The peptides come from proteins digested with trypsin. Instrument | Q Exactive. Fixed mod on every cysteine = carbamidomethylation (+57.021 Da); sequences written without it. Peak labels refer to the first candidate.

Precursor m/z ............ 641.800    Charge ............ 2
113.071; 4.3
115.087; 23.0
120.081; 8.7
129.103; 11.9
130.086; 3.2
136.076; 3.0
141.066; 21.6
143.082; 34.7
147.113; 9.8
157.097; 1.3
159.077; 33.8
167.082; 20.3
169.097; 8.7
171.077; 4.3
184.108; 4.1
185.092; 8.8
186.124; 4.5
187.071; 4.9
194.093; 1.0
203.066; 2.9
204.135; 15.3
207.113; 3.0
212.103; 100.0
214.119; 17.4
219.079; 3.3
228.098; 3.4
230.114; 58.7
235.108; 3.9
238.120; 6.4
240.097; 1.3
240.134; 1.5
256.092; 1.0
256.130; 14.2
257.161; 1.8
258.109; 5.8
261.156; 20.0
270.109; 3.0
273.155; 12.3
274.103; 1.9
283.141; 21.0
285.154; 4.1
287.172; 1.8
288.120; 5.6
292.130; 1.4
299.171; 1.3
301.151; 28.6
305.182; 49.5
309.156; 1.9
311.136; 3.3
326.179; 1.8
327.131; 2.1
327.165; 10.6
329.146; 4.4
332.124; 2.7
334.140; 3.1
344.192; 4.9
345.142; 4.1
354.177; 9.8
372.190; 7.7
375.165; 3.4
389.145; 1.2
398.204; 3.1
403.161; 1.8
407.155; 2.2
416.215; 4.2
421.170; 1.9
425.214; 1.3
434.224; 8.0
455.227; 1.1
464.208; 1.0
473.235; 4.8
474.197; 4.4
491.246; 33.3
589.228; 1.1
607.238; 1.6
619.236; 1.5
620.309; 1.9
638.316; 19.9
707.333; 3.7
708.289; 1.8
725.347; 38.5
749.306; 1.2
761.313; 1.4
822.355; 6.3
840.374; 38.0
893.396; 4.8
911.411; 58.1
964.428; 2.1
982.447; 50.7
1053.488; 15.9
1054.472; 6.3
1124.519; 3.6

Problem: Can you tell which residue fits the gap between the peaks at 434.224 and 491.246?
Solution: The observed gap, 57.022, agrees with the residue mass of glycine (G), 57.021.

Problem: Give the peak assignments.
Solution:
147.113	y(1)
204.135	y(2)
305.182	y(3)
434.224	y(4)
491.246	y(5)
638.316	y(6)
725.347	y(7)
840.374	y(8)
911.411	y(9)
982.447	y(10)
1053.488	y(11)
1124.519	y(12)
159.077	b(2)
230.114	b(3)
301.151	b(4)
372.190	b(5)
129.103	y(1)-H2O
130.086	y(1)-NH3
186.124	y(2)-H2O
287.172	y(3)-H2O
416.215	y(4)-H2O
473.235	y(5)-H2O
620.309	y(6)-H2O
707.333	y(7)-H2O
893.396	y(9)-H2O
141.066	b(2)-H2O
212.103	b(3)-H2O
283.141	b(4)-H2O
354.177	b(5)-H2O
425.214	b(6)-H2O
273.155	a(4)
344.192	a(5)
115.087	internal AA-CO
143.082	internal AA
187.071	internal AD
203.066	internal DS
207.113	internal SF-CO
214.119	internal AAA
235.108	internal SF
256.092	internal ADS-H2O
258.109	internal AAD
270.109	internal GET-H2O
274.103	internal ADS
285.154	internal AAAA
288.120	internal GET
292.130	internal SFG
329.146	internal AAAD
334.140	internal FGE
345.142	internal AADS
407.155	internal DSFG
421.170	internal ADSF
120.081	imm F

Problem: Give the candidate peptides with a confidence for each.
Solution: ASAAAADSFGETGK
How sure: 99%

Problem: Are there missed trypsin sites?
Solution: There are none.